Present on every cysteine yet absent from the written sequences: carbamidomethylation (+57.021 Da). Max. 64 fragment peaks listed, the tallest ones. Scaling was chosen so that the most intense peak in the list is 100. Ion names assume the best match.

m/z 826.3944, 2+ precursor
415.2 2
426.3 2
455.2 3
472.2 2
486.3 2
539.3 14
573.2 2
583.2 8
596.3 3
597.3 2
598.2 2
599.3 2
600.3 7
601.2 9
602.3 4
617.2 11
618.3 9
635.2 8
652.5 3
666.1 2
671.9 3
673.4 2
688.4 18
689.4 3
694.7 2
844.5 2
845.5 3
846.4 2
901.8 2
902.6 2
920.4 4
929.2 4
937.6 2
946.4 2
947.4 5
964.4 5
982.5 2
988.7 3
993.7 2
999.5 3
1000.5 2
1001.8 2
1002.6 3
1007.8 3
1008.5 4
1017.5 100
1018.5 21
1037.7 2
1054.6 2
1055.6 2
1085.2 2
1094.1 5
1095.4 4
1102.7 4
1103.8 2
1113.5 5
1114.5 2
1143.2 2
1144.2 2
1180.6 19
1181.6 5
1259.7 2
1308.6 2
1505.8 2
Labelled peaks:
y6	688.4
y8	920.4
y9	1017.5
y10	1180.6
y11	1308.6
b5	472.2
b6	635.2
b9	964.4
y5-H2O	573.2
y9-H2O	999.5
b5-NH3	455.2
b6-H2O	617.2
b8-H2O	845.5
b9-H2O	946.4
b9-NH3	947.4
y6 isotope	689.4
y9 isotope	1018.5
y10 isotope	1181.6
Suggested sequence: GTANQYPMTPDMVVK - very likely, 90%
PTMs: none; Error: -0.2 ppm; Matched intensity: 59%; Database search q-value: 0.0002; Protein: Phosphoglucosamine mutase (glmM, Q6MLS4); Position in protein: 15-29; Taxon: Bdellovibrio bacteriovorus; Order taken from the database: G1-N4, M8-T9, P10-K15

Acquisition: Recorded for this sample: organism: Bdellovibrio bacteriovorus; material: cells; extract: sucrose gradient top fraction (soluble cytosolic proteins); method: LTQ Orbitrap Velos, CID, 120 min stepped gradient. Protein cleavage by trypsin. The fragments were produced by CID. MS2 resolution: low (0.5 m/z tolerance).